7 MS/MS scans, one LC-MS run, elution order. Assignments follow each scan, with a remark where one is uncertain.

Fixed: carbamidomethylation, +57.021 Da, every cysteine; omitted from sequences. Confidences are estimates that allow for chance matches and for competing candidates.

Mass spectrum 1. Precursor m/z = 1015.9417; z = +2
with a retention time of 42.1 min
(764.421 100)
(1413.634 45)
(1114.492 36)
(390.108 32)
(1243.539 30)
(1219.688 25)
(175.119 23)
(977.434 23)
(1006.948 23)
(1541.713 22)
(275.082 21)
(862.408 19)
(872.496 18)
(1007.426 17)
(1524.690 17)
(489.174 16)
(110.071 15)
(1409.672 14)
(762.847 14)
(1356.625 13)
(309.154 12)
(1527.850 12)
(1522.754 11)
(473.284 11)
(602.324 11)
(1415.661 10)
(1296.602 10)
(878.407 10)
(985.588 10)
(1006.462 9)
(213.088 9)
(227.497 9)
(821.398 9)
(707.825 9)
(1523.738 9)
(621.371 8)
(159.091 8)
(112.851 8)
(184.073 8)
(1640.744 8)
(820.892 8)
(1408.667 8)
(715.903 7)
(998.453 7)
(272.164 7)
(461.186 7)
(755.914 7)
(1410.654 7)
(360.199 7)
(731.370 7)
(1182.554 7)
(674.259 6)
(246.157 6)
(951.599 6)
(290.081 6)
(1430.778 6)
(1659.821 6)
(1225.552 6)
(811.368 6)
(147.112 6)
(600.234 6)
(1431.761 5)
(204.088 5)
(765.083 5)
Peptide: NCDVQGLEHDMEEINAR with an M+1 precursor
ID confidence: 99%
Matched peaks:
(764.421 100) (unknown)
(1413.634 45) (y12)
(1114.492 36) (y9)
(390.108 32) (b3)
(1243.539 30) (y10)
(1219.688 25) (unknown)
(175.119 23) (y1)
(977.434 23) (y8)
(1006.948 23) (unknown)
(1541.713 22) (y13)
(275.082 21) (b2)
(862.408 19) (y7)
(872.496 18) (unknown)
(1007.426 17) (unknown)
(1524.690 17) (y13-NH3)
(489.174 16) (b4)
(110.071 15) (immonium H)
(1409.672 14) (unknown)
(762.847 14) (y13-NH3(2+))
(1356.625 13) (y11)
(309.154 12) (unknown)
(1527.850 12) (unknown)
(1522.754 11) (unknown)
(473.284 11) (y4)
(602.324 11) (y5)
(1415.661 10) (unknown)
(1296.602 10) (unknown)
(878.407 10) (y15(2+))
(985.588 10) (unknown)
(1006.462 9) (unknown)
(213.088 9) (unknown)
(227.497 9) (unknown)
(821.398 9) (y14(2+) 13C)
(707.825 9) (unknown)
(1523.738 9) (unknown)
(621.371 8) (unknown)
(159.091 8) (unknown)
(112.851 8) (unknown)
(184.073 8) (unknown)
(1640.744 8) (unknown)
(820.892 8) (y14(2+))
(1408.667 8) (unknown)
(715.903 7) (unknown)
(998.453 7) (unknown)
(272.164 7) (unknown)
(461.186 7) (unknown)
(755.914 7) (unknown)
(1410.654 7) (unknown)
(360.199 7) (y3)
(731.370 7) (y6)
(1182.554 7) (unknown)
(674.259 6) (b6)
(246.157 6) (y2)
(951.599 6) (unknown)
(290.081 6) (unknown)
(1430.778 6) (unknown)
(1659.821 6) (unknown)
(1225.552 6) (unknown)
(811.368 6) (unknown)
(147.112 6) (unknown)
(600.234 6) (unknown)
(1431.761 5) (unknown)
(204.088 5) (unknown)
(765.083 5) (unknown)

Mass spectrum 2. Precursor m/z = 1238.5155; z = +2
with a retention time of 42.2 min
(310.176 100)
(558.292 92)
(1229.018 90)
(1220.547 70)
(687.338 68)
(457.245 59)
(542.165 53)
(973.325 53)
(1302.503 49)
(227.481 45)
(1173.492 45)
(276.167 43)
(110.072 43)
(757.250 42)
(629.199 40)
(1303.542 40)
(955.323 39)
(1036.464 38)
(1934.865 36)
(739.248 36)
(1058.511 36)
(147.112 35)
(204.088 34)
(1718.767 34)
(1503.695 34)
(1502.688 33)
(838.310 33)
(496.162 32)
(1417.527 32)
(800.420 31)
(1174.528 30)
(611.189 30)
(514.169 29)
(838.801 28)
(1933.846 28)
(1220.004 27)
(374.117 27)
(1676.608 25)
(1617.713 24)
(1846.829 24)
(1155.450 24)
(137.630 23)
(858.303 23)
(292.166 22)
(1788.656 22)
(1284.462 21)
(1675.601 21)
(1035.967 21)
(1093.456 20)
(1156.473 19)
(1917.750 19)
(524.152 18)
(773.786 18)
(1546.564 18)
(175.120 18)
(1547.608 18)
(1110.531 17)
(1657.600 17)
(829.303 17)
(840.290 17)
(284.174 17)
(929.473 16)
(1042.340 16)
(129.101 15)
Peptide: ECDHSQTDSLEDEEIETFYK with an M+1 precursor
ID confidence: 99%
Matched peaks:
(310.176 100) (y2)
(558.292 92) (y4)
(1229.018 90) (parent-H2O(2+))
(1220.547 70) (unknown)
(687.338 68) (y5)
(457.245 59) (y3)
(542.165 53) (b4)
(973.325 53) (b8)
(1302.503 49) (b11)
(227.481 45) (unknown)
(1173.492 45) (y19(2+))
(276.167 43) (unknown)
(110.072 43) (immonium H)
(757.250 42) (b6)
(629.199 40) (b5)
(1303.542 40) (unknown)
(955.323 39) (b8-H2O)
(1036.464 38) (y17(2+) 13C)
(1934.865 36) (y16 13C)
(739.248 36) (b6-H2O)
(1058.511 36) (y8)
(147.112 35) (y1)
(204.088 34) (unknown)
(1718.767 34) (y14)
(1503.695 34) (y12 13C)
(1502.688 33) (y12)
(838.310 33) (b14(2+))
(496.162 32) (unknown)
(1417.527 32) (b12)
(800.420 31) (y6)
(1174.528 30) (unknown)
(611.189 30) (b5-H2O)
(514.169 29) (a4)
(838.801 28) (unknown)
(1933.846 28) (y16)
(1220.004 27) (unknown)
(374.117 27) (internal EDE)
(1676.608 25) (b14 13C)
(1617.713 24) (y13)
(1846.829 24) (y15)
(1155.450 24) (b10-H2O)
(137.630 23) (unknown)
(858.303 23) (b7)
(292.166 22) (y2-H2O)
(1788.656 22) (b15)
(1284.462 21) (b11-H2O)
(1675.601 21) (b14)
(1035.967 21) (y17(2+))
(1093.456 20) (y18(2+))
(1156.473 19) (unknown)
(1917.750 19) (b16)
(524.152 18) (b4-H2O)
(773.786 18) (b13(2+))
(1546.564 18) (b13)
(175.120 18) (unknown)
(1547.608 18) (unknown)
(1110.531 17) (unknown)
(1657.600 17) (b14-H2O)
(829.303 17) (b14-H2O(2+))
(840.290 17) (b7-H2O)
(284.174 17) (unknown)
(929.473 16) (y7)
(1042.340 16) (b9-H2O)
(129.101 15) (y1-H2O)

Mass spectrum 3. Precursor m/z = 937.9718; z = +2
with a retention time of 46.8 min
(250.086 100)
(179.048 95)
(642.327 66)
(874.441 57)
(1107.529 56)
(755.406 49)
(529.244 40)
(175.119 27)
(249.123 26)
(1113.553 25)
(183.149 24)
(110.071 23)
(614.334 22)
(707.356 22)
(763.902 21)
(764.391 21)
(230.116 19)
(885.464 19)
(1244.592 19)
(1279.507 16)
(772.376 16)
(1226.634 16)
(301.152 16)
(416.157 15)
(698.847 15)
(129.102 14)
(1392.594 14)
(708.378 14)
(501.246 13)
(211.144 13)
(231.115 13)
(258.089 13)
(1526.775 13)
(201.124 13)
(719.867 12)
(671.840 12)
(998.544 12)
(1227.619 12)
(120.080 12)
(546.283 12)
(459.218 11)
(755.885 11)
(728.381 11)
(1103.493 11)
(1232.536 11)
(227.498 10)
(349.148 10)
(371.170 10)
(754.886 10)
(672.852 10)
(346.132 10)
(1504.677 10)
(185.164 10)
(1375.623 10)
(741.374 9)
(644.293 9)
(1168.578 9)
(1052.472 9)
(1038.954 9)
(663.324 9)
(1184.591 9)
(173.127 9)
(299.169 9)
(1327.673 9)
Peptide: IPCSALLKDDITQAVAC
ID confidence: 99%
Matched peaks:
(250.086 100) (y2)
(179.048 95) (y1)
(642.327 66) (b6)
(874.441 57) (unknown)
(1107.529 56) (unknown)
(755.406 49) (b7)
(529.244 40) (b5)
(175.119 27) (unknown)
(249.123 26) (unknown)
(1113.553 25) (b10)
(183.149 24) (a2)
(110.071 23) (unknown)
(614.334 22) (a6)
(707.356 22) (unknown)
(763.902 21) (b14(2+))
(764.391 21) (unknown)
(230.116 19) (unknown)
(885.464 19) (unknown)
(1244.592 19) (unknown)
(1279.507 16) (unknown)
(772.376 16) (unknown)
(1226.634 16) (b11)
(301.152 16) (internal TQA)
(416.157 15) (internal PCSA)
(698.847 15) (unknown)
(129.102 14) (unknown)
(1392.594 14) (unknown)
(708.378 14) (unknown)
(501.246 13) (a5)
(211.144 13) (b2)
(231.115 13) (unknown)
(258.089 13) (internal PC)
(1526.775 13) (b14)
(201.124 13) (unknown)
(719.867 12) (b13-NH3(2+))
(671.840 12) (unknown)
(998.544 12) (b9)
(1227.619 12) (unknown)
(120.080 12) (unknown)
(546.283 12) (unknown)
(459.218 11) (unknown)
(755.885 11) (unknown)
(728.381 11) (b13(2+))
(1103.493 11) (y10-NH3)
(1232.536 11) (unknown)
(227.498 10) (unknown)
(349.148 10) (y3)
(371.170 10) (b3)
(754.886 10) (b14-H2O(2+))
(672.852 10) (unknown)
(346.132 10) (unknown)
(1504.677 10) (unknown)
(185.164 10) (unknown)
(1375.623 10) (unknown)
(741.374 9) (unknown)
(644.293 9) (unknown)
(1168.578 9) (unknown)
(1052.472 9) (unknown)
(1038.954 9) (unknown)
(663.324 9) (unknown)
(1184.591 9) (unknown)
(173.127 9) (unknown)
(299.169 9) (internal QAV)
(1327.673 9) (b12)

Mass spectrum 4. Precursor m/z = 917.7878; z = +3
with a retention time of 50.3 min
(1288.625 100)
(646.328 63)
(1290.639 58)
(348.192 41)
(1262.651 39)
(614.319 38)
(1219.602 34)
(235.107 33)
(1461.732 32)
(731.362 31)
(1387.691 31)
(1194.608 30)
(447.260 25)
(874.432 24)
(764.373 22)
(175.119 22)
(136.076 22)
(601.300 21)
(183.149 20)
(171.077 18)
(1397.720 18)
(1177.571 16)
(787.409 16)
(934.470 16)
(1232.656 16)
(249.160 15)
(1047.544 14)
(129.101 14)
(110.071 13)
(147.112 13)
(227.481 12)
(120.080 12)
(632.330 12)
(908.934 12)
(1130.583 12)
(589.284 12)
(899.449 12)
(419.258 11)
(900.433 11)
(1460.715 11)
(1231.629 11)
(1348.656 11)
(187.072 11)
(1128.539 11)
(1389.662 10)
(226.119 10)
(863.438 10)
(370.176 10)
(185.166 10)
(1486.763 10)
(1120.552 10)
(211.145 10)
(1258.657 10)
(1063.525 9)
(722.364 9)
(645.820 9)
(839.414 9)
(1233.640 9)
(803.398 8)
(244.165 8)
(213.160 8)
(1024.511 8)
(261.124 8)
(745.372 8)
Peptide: GPP(ox)GRP(ox)GLP(ox)GADGLP(ox)GPP(ox)GTMLM(ox)LPFR
ID confidence: 10%
Other contenders: GP(ox)PGRP(ox)GLP(ox)GADGLP(ox)GPP(ox)GTMLM(ox)LPFR [5%]; GP(ox)P(ox)GRPGLP(ox)GADGLP(ox)GPP(ox)GTMLM(ox)LPFR [5%]; GP(ox)P(ox)GRP(ox)GLPGADGLP(ox)GPP(ox)GTMLM(ox)LPFR [5%]; other [75%]
The peaks do not settle the modification site.
Matched peaks for the first candidate:
(1288.625 100) (unknown)
(646.328 63) (y11(2+))
(1290.639 58) (b14)
(348.192 41) (unknown)
(1262.651 39) (a14)
(614.319 38) (unknown)
(1219.602 34) (unknown)
(235.107 33) (unknown)
(1461.732 32) (y13)
(731.362 31) (y13(2+))
(1387.691 31) (unknown)
(1194.608 30) (y10)
(447.260 25) (unknown)
(874.432 24) (unknown)
(764.373 22) (unknown)
(175.119 22) (y1)
(136.076 22) (unknown)
(601.300 21) (unknown)
(183.149 20) (unknown)
(171.077 18) (unknown)
(1397.720 18) (y13-CH4SO)
(1177.571 16) (b13)
(787.409 16) (unknown)
(934.470 16) (b10)
(1232.656 16) (unknown)
(249.160 15) (unknown)
(1047.544 14) (unknown)
(129.101 14) (unknown)
(110.071 13) (unknown)
(147.112 13) (unknown)
(227.481 12) (unknown)
(120.080 12) (immonium F)
(632.330 12) (unknown)
(908.934 12) (unknown)
(1130.583 12) (unknown)
(589.284 12) (b13(2+))
(899.449 12) (unknown)
(419.258 11) (unknown)
(900.433 11) (y17-H2O(2+))
(1460.715 11) (b16)
(1231.629 11) (unknown)
(1348.656 11) (y12)
(187.072 11) (unknown)
(1128.539 11) (unknown)
(1389.662 10) (unknown)
(226.119 10) (unknown)
(863.438 10) (unknown)
(370.176 10) (unknown)
(185.166 10) (unknown)
(1486.763 10) (unknown)
(1120.552 10) (b12)
(211.145 10) (unknown)
(1258.657 10) (unknown)
(1063.525 9) (y9-H2O)
(722.364 9) (y13-H2O(2+))
(645.820 9) (b14(2+))
(839.414 9) (unknown)
(1233.640 9) (y24-H2O(2+))
(803.398 8) (unknown)
(244.165 8) (unknown)
(213.160 8) (unknown)
(1024.511 8) (unknown)
(261.124 8) (unknown)
(745.372 8) (unknown)

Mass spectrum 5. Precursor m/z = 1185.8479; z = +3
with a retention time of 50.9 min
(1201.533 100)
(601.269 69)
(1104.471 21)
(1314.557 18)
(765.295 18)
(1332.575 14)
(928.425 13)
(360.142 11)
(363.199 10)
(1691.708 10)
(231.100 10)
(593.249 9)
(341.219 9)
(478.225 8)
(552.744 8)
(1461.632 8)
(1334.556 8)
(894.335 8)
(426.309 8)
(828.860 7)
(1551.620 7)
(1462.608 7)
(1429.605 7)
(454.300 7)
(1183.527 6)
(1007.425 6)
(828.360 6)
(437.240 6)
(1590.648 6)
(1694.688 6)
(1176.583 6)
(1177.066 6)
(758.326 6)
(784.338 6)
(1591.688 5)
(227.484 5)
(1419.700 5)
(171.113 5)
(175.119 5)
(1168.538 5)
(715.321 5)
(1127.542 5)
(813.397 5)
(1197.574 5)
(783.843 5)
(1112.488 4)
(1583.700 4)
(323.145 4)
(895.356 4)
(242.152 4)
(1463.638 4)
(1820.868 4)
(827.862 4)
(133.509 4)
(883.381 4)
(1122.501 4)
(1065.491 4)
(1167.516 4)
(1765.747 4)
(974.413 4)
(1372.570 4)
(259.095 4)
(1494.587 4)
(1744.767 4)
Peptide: LGLGIDEDDPTADDSSAAVTEEMPPLEGDDDTSR + a sodium ion in place of a proton (+21.982 Da) (site open)
ID confidence: 90%
Matched peaks:
(1201.533 100) (y11)
(601.269 69) (y11(2+))
(1104.471 21) (y10)
(1314.557 18) (y25(2+))
(765.295 18) (y7)
(1332.575 14) (y12)
(928.425 13) (b9)
(360.142 11) (internal TEE)
(363.199 10) (y3)
(1691.708 10) (y15)
(231.100 10) (y4-NH3(2+))
(593.249 9) (y5)
(341.219 9) (b4)
(478.225 8) (y4)
(552.744 8) (y10(2+))
(1461.632 8) (y13)
(1334.556 8) (b13)
(894.335 8) (y8)
(426.309 8) (a5)
(828.860 7) (unknown)
(1551.620 7) (y29(2+))
(1462.608 7) (unknown)
(1429.605 7) (unknown)
(454.300 7) (b5)
(1183.527 6) (y11-H2O)
(1007.425 6) (y9)
(828.360 6) (unknown)
(437.240 6) (internal PPLE)
(1590.648 6) (y14)
(1694.688 6) (b17)
(1176.583 6) (unknown)
(1177.066 6) (unknown)
(758.326 6) (unknown)
(784.338 6) (unknown)
(1591.688 5) (unknown)
(227.484 5) (unknown)
(1419.700 5) (unknown)
(171.113 5) (b2)
(175.119 5) (y1)
(1168.538 5) (unknown)
(715.321 5) (unknown)
(1127.542 5) (unknown)
(813.397 5) (b8)
(1197.574 5) (b12)
(783.843 5) (unknown)
(1112.488 4) (unknown)
(1583.700 4) (unknown)
(323.145 4) (unknown)
(895.356 4) (unknown)
(242.152 4) (unknown)
(1463.638 4) (unknown)
(1820.868 4) (unknown)
(827.862 4) (unknown)
(133.509 4) (unknown)
(883.381 4) (unknown)
(1122.501 4) (unknown)
(1065.491 4) (unknown)
(1167.516 4) (unknown)
(1765.747 4) (b18)
(974.413 4) (unknown)
(1372.570 4) (unknown)
(259.095 4) (unknown)
(1494.587 4) (unknown)
(1744.767 4) (unknown)

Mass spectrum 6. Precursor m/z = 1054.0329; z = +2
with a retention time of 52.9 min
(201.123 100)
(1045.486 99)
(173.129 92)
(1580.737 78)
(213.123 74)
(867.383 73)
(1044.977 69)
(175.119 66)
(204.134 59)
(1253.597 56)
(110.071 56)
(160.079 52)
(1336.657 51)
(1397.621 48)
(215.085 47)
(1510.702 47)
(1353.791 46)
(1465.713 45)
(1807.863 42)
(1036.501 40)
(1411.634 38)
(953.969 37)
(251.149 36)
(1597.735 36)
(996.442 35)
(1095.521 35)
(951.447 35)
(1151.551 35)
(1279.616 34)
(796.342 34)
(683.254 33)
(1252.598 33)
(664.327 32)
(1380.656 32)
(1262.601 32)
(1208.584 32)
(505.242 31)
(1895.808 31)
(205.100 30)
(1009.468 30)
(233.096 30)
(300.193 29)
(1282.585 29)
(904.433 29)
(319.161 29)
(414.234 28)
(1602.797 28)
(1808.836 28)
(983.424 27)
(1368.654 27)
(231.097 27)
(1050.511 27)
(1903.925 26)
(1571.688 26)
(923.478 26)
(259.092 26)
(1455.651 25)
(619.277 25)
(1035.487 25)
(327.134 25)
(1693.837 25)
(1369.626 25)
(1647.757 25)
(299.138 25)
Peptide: unidentified

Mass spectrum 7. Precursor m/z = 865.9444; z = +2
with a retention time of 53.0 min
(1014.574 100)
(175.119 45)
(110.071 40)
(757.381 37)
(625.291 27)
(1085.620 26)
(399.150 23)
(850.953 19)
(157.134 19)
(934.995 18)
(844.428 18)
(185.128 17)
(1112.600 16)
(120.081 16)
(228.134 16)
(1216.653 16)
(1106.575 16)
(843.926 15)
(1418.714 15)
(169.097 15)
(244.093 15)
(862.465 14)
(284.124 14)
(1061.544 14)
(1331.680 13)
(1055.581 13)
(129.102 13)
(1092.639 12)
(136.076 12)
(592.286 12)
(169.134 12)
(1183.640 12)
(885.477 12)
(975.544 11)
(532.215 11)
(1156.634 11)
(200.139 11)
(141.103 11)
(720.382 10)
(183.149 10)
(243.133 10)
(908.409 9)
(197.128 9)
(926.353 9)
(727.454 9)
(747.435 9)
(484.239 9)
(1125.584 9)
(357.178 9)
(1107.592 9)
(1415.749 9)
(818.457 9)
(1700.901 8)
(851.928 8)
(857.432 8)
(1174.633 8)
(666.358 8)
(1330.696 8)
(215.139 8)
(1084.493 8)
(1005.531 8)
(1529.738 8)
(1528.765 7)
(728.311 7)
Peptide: INLFDTPLETQYVR, carrying a sodium ion in place of a proton (+21.982 Da) at an undetermined site
ID confidence: 40%
Other contenders: other [60%]
Matched peaks:
(1014.574 100) (unknown)
(175.119 45) (y1)
(110.071 40) (unknown)
(757.381 37) (unknown)
(625.291 27) (b5)
(1085.620 26) (unknown)
(399.150 23) (unknown)
(850.953 19) (unknown)
(157.134 19) (unknown)
(934.995 18) (unknown)
(844.428 18) (unknown)
(185.128 17) (unknown)
(1112.600 16) (unknown)
(120.081 16) (immonium F)
(228.134 16) (b2)
(1216.653 16) (unknown)
(1106.575 16) (y9)
(843.926 15) (unknown)
(1418.714 15) (unknown)
(169.097 15) (unknown)
(244.093 15) (unknown)
(862.465 14) (unknown)
(284.124 14) (unknown)
(1061.544 14) (unknown)
(1331.680 13) (unknown)
(1055.581 13) (unknown)
(129.102 13) (unknown)
(1092.639 12) (unknown)
(136.076 12) (immonium Y)
(592.286 12) (unknown)
(169.134 12) (unknown)
(1183.640 12) (unknown)
(885.477 12) (unknown)
(975.544 11) (unknown)
(532.215 11) (unknown)
(1156.634 11) (unknown)
(200.139 11) (a2)
(141.103 11) (unknown)
(720.382 10) (unknown)
(183.149 10) (unknown)
(243.133 10) (unknown)
(908.409 9) (unknown)
(197.128 9) (unknown)
(926.353 9) (unknown)
(727.454 9) (unknown)
(747.435 9) (unknown)
(484.239 9) (unknown)
(1125.584 9) (unknown)
(357.178 9) (unknown)
(1107.592 9) (unknown)
(1415.749 9) (unknown)
(818.457 9) (unknown)
(1700.901 8) (unknown)
(851.928 8) (unknown)
(857.432 8) (parent-NH3(2+))
(1174.633 8) (unknown)
(666.358 8) (y5)
(1330.696 8) (unknown)
(215.139 8) (unknown)
(1084.493 8) (unknown)
(1005.531 8) (y8)
(1529.738 8) (unknown)
(1528.765 7) (unknown)
(728.311 7) (unknown)

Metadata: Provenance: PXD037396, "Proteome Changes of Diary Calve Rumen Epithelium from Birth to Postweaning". Species sampled: Bos taurus. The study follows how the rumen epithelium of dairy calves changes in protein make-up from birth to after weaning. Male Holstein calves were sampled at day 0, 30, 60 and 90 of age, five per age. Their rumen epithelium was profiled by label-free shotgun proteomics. Sample conditions: strain: Holstein; material: rumen epithelium. The protein sample was treated with trypsin for digestion. Fragmentation by HCD; spectra measured on Q Exactive HF.